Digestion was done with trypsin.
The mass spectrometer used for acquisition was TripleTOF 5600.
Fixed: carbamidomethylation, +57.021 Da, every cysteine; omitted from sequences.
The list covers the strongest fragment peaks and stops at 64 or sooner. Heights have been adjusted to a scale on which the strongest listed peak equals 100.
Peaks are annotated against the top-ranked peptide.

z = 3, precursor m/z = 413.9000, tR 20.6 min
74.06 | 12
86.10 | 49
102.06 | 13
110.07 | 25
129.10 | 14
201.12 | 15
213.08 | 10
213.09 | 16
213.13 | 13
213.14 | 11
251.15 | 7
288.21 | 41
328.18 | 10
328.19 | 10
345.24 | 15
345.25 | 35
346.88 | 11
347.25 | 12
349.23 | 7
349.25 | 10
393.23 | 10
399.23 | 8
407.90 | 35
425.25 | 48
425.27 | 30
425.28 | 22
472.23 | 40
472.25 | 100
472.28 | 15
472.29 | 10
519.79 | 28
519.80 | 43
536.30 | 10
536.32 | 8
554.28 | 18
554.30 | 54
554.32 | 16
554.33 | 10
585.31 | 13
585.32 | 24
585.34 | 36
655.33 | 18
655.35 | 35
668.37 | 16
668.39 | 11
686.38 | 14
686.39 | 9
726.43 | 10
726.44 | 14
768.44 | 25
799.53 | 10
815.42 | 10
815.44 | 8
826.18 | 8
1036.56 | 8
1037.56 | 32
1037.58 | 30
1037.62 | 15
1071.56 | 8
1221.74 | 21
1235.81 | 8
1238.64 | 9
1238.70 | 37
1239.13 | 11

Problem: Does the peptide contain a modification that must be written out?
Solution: Nope.

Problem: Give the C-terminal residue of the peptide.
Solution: R (arginine).

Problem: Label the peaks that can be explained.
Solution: 288.21 = y2 +LR, 425.27 = y3 +H, 213.13 = y3++, 554.30 = y4 +E, 655.35 = y5 +T, 328.18 = y5++, 768.44 = y6 +L, 472.25 = b4, 585.34 = b5 +L, 686.38 = b6 +T, 815.42 = b7 +E, 536.30 = y4-H2O, 668.37 = b6-H2O, 407.90 = precursor-H2O+++, 74.06 = imm. T, 86.10 = imm. L/I, 110.07 = imm. H

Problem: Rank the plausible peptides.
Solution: RISDLTEHLR (99%)

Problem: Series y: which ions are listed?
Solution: y2, y3, y4, y5 and y6.

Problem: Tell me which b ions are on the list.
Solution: b4, b5, b6 and b7.

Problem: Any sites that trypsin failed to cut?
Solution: 1: after R1.

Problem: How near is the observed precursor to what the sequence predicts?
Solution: Since the calculated m/z is 413.8983, the error works out to +4.1 ppm.